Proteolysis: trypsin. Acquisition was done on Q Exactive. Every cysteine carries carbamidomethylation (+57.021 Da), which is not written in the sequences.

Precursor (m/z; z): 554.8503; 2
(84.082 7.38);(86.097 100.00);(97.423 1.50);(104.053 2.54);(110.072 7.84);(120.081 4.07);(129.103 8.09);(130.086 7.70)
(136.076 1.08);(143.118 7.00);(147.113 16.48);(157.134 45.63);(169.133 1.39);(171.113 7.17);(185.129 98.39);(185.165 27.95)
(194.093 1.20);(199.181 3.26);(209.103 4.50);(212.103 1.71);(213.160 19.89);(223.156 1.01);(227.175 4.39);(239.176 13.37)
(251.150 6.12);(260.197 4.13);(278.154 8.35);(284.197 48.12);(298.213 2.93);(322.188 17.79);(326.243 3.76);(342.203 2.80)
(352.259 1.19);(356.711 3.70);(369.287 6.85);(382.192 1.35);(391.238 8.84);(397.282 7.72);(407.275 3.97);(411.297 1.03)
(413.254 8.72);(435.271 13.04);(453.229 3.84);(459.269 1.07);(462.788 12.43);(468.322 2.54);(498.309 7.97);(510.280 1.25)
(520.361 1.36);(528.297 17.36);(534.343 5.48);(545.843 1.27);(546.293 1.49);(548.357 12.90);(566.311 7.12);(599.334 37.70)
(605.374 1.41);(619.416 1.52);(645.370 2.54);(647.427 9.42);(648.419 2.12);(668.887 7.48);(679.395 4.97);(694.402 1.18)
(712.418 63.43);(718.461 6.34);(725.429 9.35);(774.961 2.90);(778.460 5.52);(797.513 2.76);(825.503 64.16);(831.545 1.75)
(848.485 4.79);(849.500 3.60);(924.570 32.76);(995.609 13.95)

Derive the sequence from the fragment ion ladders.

Since the precursor at m/z 554.8503 has charge 2+, its neutral mass is 1107.686 Da.

y series, C-terminal residue first, counted from water plus a proton (19.018):
y1 147.113: +128.095 = K
y2 278.154: +131.041 = M
y3 391.238: +113.084 = L/I
y4 528.297: +137.059 = H
y5 599.334: +71.037 = A
y6 712.418: +113.084 = L/I
y7 825.503: +113.085 = L/I
y8 924.570: +99.067 = V
y9 995.609: +71.039 = A
Step from the final y ion to the whole peptide (MH+): 113.08 = L/I

The b-ion series, read from the N-terminus, with a start of 1.007 (one proton):
b2 185.129: +184.122 = a gap that may be A + L/I (this step gives no order)
b3 284.197: +99.068 = V
b4 397.282: +113.085 = L/I
b? 718.461: +321.179 = an unassigned stretch
b? 831.545: +113.084 = L/I
Final b -> MH+ less water: 259.14 = a gap that may be K + M (this step gives no order)

The match is LAVLLAHLMK (calculated mass 1107.684 Da). The steps do not tell L from I, so the letters chosen there are not shown by the ladders.

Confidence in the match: 99%
Fragment ions:
y1+	147.113
y2+	278.154
y3+	391.238
y4+	528.297
y5+	599.334
y6+	712.418
y6++	356.711
y7+	825.503
y7++	413.254
y8+	924.570
y8++	462.788
y9+	995.609
y9++	498.309
b2+	185.129
b3+	284.197
b4+	397.282
b7+	718.461
b8+	831.545
y1-H2O+	129.103
y1-NH3+	130.086
y4-H2O+	510.280
b8-H2O++	407.275
a2+	157.134
a4+	369.287
precursor-H2O++	545.843
AV-CO internal	143.118
AV internal	171.113
LL-CO internal	199.181
AH internal	209.103
HL-CO internal	223.156
LL internal	227.175
HL internal	251.150
LLA internal	298.213
LAH internal	322.188
HLM internal	382.192
LLAH internal	435.271
AHLM internal	453.229
immonium K-NH3	84.082
immonium L/I	86.097
immonium M	104.053
immonium H	110.072
Looks chimeric with: LVLPRPEIVVSGINR [z=3] - b2+ 213.160, b3+ 326.243, y4+ 459.269, y5+ 546.293, y6+ 645.370